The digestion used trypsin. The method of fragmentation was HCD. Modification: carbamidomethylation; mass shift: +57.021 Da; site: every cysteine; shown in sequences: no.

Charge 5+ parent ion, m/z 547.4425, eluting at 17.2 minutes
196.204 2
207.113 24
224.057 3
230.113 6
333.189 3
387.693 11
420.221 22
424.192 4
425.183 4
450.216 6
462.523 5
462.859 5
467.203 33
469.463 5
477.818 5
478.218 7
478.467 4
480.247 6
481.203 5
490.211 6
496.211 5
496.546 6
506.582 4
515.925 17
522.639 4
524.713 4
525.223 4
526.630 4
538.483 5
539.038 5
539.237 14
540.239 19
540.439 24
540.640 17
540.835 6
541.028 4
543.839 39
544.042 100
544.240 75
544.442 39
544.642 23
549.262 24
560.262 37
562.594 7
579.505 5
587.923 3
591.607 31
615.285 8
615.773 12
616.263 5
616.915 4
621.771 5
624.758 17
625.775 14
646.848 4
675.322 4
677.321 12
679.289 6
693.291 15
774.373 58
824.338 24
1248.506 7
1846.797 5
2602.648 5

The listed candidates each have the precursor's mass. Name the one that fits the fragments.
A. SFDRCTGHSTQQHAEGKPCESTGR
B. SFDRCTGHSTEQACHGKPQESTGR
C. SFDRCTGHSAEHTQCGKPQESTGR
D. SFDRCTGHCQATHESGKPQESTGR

C, namely SFDRCTGHSAEHTQCGKPQESTGR. For the b and y ions, the match counts are 8 for A, 12 for B, 19 for C and 10 for D.

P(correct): 99%
Fragment matches: 207.113 is a2, 230.113 is int TQ, 333.189 is y3, 387.693 is y7^2, 420.221 is y4, 450.216 is y12^3, 462.523 is b12^3, 462.859 is b12^3+i, 480.247 is y9^2, 481.203 is b8^2, 496.211 is b13^3, 496.546 is b13^3+i, 524.713 is b9^2, 543.839 is precursor-H2O^5, 544.042 is precursor-NH3^5, 544.240 is precursor-NH3^5+i, 544.442 is precursor-NH3^5+2i, 544.642 is precursor-NH3^5+3i, 549.262 is y5, 560.262 is y10^2, 562.594 is y15^3, 591.607 is y16^3, 615.285 is y11-H2O^2, 615.773 is y11-NH3^2, 624.758 is b11^2, 677.321 is y6, 693.291 is b12^2, 774.373 is y7, 824.338 is b7, 1248.506 is b11